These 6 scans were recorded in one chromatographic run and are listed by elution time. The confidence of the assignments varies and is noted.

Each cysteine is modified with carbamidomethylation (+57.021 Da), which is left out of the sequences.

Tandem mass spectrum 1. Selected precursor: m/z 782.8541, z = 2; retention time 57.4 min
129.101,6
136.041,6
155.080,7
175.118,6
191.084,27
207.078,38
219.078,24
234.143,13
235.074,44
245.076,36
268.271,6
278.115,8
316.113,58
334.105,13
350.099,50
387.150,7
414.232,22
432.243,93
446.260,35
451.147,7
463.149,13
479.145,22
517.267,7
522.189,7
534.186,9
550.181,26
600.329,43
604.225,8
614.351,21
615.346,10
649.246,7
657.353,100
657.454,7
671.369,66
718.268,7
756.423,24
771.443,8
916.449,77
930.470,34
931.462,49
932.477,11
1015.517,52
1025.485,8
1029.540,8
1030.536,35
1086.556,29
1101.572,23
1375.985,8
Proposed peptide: M(diox)ADEAVCVGPAPTSK
Confidence: good, 90%
Mass error: +1.8 ppm; Cleavages seen: 10 of 14; Observed mass: 1563.694 Da
Assigned peaks: 234.143 is y2, 432.243 is y4, 600.329 is y6, 657.353 is y7, 756.423 is y8, 916.449 is y9, 1015.517 is y10, 1086.556 is y11, 235.074 is b2, 350.099 is b3, 479.145 is b4, 550.181 is b5, 649.246 is b6, 129.101 is y1-H2O, 414.232 is y4-H2O, 136.041 is a1, 207.078 is a2, 451.147 is a4, 155.080 is internal-GP, 245.076 is internal-DE, 316.113 is internal-ADE, 387.150 is internal-ADEA

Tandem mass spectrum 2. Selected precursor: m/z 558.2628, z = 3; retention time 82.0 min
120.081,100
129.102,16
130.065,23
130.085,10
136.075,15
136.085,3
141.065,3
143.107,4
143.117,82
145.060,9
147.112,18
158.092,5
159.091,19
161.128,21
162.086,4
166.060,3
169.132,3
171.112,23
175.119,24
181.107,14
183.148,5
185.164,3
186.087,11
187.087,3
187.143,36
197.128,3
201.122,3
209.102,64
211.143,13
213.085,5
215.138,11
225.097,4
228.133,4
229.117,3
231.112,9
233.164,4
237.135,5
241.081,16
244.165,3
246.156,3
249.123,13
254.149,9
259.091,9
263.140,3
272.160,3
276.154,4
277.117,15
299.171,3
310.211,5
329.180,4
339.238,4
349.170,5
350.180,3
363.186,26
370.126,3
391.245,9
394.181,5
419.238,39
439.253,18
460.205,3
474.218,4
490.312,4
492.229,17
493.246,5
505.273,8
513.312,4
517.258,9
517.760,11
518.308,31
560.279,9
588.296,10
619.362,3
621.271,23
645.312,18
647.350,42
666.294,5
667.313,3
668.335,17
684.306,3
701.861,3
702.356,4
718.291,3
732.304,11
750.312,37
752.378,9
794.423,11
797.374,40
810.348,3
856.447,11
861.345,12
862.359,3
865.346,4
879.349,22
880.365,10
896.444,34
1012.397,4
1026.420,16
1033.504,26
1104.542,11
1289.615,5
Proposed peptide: unassigned
Observed mass: 1671.767 Da

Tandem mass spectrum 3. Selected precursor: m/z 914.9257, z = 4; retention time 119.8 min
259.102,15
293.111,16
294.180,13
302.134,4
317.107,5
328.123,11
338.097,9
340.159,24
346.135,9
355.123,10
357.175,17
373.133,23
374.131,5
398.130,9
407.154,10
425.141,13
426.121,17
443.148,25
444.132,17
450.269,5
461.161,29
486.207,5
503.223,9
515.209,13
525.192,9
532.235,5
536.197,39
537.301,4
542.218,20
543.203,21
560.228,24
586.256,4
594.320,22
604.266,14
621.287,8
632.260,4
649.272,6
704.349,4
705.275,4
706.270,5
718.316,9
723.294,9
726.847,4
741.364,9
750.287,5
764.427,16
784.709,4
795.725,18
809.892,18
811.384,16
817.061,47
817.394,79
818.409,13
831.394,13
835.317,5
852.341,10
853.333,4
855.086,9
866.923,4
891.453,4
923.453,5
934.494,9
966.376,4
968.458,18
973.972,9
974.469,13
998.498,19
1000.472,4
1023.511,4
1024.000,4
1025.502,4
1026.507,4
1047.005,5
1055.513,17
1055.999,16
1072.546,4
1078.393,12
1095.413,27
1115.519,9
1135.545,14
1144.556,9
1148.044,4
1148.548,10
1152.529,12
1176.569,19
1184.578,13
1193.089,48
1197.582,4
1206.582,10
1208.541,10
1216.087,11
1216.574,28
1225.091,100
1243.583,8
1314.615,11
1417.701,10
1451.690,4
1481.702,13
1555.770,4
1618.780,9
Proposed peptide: SGNSDVYENEIPGGQYTNLHFQAHSM(ox)GLGSK(fo)FK
Confidence: good, 85%
Mass error: +2.7 ppm; Cleavages seen: 24 of 32; Observed mass: 3655.674 Da
Assigned peaks: 294.180 is y2, 450.269 is y3, 537.301 is y4, 594.320 is y5, 764.427 is y7, 998.498 is y9, 1135.545 is y10, 1206.582 is y11, 1481.702 is y13, 741.364 is y13^2, 1618.780 is y14, 809.892 is y14^2, 923.453 is y16^2, 973.972 is y17^2, 1055.513 is y18^2, 1148.044 is y20^2, 1176.569 is y21^2, 784.709 is y21^3, 1225.091 is y22^2, 817.061 is y22^3, 259.102 is b3, 346.135 is b4, 461.161 is b5, 560.228 is b6, 723.294 is b7, 852.341 is b8, 966.376 is b9, 1095.413 is b10, 934.494 is y9-CH4SO, 891.453 is y16-CH4SO^2, 1023.511 is y18-CH4SO^2, 1047.005 is y18-NH3^2, 1144.556 is y21-CH4SO^2, 1193.089 is y22-CH4SO^2, 1216.087 is y22-H2O^2, 1216.574 is y22-NH3^2, 328.123 is b4-H2O, 443.148 is b5-H2O, 444.132 is b5-NH3, 542.218 is b6-H2O, 543.203 is b6-NH3, 705.275 is b7-H2O, 706.270 is b7-NH3, 835.317 is b8-NH3, 1078.393 is b10-NH3, 532.235 is a6, 293.111 is internal-YE, 302.134 is internal-SDV, 317.107 is internal-NSD, 340.159 is internal-PGGQ, 355.123 is internal-ENE-H2O, 357.175 is internal-NEI, 373.133 is internal-ENE, 374.131 is internal-GNSD, 407.154 is internal-YEN, 503.223 is internal-PGGQY, 536.197 is internal-YENE, 604.266 is internal-PGGQYT, 817.394 is y22^3 iso1, 974.469 is y17^2 iso1, 1148.548 is y20^2 iso1

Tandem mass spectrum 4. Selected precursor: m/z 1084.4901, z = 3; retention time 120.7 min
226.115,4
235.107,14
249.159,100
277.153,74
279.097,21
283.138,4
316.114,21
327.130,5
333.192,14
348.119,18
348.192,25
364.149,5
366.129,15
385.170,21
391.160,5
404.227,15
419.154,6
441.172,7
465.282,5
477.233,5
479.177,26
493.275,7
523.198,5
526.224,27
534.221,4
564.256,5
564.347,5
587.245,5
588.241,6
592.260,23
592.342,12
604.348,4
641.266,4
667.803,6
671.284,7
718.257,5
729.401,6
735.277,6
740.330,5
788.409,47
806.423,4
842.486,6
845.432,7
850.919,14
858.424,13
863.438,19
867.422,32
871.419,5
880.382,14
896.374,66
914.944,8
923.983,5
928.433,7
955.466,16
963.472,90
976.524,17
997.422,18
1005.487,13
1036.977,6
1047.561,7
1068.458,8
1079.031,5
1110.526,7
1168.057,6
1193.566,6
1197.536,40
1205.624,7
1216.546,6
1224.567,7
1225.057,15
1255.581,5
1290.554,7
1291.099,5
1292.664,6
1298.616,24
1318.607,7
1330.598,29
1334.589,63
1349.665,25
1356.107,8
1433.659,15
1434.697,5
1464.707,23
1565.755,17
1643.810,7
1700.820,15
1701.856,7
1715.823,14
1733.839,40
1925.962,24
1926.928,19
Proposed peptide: IYAEDPDNNFM(ox)PGAGPLVHLSTPSADM(diox)STR
Confidence: good, 85%
Mass error: -1.9 ppm; Cleavages seen: 17 of 29; Observed mass: 3250.448 Da
Assigned peaks: 526.224 is y4, 896.374 is y8, 997.422 is y9, 1197.536 is y11, 1334.589 is y12, 667.803 is y12^2, 1433.659 is y13, 1643.810 is y15, 1700.820 is y16, 850.919 is y16^2, 914.944 is y18^2, 1925.962 is y19, 963.472 is y19^2, 1036.977 is y20^2, 1110.526 is y21^2, 1224.567 is y23^2, 1330.598 is y25^2, 277.153 is b2, 348.192 is b3, 477.233 is b4, 592.260 is b5, 391.160 is y7-H2O^2, 534.221 is y10-NH3^2, 249.159 is a2, 235.107 is internal-YA, 283.138 is internal-PGAG, 316.114 is internal-AED, 327.130 is internal-PDN, 364.149 is internal-YAE, 441.172 is internal-PDNN, 479.177 is internal-YAED, 493.275 is internal-PGAGPL, 523.198 is internal-NNFM(ox), 588.241 is internal-PDNNF, 735.277 is internal-PDNNFM(ox)

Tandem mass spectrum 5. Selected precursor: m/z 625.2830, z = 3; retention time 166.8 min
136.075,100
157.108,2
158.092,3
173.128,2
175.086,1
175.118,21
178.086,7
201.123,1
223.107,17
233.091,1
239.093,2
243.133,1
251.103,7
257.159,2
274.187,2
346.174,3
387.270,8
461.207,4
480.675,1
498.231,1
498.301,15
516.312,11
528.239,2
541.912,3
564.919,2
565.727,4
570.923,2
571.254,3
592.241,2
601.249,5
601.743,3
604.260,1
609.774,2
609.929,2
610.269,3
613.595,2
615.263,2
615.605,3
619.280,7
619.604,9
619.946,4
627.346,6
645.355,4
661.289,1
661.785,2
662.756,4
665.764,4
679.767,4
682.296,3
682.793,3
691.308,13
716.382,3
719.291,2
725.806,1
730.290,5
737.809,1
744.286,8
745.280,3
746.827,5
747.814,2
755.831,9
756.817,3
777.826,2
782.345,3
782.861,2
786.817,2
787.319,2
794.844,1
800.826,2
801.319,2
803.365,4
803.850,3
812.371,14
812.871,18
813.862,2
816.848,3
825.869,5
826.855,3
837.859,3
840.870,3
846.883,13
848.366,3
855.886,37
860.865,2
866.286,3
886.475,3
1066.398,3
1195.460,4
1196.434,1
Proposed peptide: no reliable match
Observed mass: 1872.827 Da

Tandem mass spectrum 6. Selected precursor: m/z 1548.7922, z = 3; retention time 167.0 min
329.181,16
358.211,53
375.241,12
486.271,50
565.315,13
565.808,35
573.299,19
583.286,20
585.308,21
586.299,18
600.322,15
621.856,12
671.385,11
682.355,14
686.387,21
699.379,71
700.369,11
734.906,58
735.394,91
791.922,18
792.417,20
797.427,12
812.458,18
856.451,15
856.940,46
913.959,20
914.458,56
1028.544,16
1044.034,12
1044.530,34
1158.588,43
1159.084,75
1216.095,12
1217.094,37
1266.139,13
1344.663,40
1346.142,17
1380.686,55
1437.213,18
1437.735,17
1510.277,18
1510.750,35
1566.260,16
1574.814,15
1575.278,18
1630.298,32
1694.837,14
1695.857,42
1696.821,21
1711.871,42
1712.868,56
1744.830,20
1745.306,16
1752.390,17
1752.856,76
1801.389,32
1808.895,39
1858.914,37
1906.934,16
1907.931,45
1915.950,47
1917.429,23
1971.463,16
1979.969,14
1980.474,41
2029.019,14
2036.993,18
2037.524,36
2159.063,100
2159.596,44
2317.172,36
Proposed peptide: TNIPFLQNVLNNQQFLAGTVDTQFIDEN(deam)PELFQLRPAQNR
Confidence: tentative, 45%
Other possibilities: TNIPFLQNVLNNQQFLAGTVDTQ(deam)FIDENPELFQLRPAQNR, speculative, 15%
Observed mass: 4643.355 Da
Assigned peaks (first sequence): 585.308 is y5, 565.315 is y9^2, 621.856 is y10^2, 734.906 is y12^2, 792.417 is y13^2, 1712.868 is y14, 856.940 is y14^2, 914.458 is y15^2, 1044.530 is y17^2, 2317.172 is y19, 1159.084 is y19^2, 1266.139 is y21^2, 1380.686 is y24^2, 1437.213 is y25^2, 1510.750 is y26^2, 1574.814 is y27^2, 1695.857 is y29^2, 1752.856 is y30^2, 1858.914 is y32^2, 1915.950 is y33^2, 1979.969 is y34^2, 329.181 is b3, 573.299 is b5, 686.387 is b6, 1694.837 is y14-H2O, 1566.260 is y27-NH3^2, 1630.298 is y28-NH3^2, 1906.934 is y33-H2O^2, 1971.463 is y34-NH3^2, 797.427 is b7-NH3, 358.211 is internal-IPF, 486.271 is internal-PFLQ, 699.379 is internal-PFLQNV, 1980.474 is y34^2 iso1

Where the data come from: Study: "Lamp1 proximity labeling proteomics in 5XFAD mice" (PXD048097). Sample: Mus musculus. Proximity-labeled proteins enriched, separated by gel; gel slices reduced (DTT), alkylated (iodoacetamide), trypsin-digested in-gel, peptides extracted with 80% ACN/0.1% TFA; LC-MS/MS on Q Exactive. Digestion: trypsin. Setup: Q Exactive, HCD.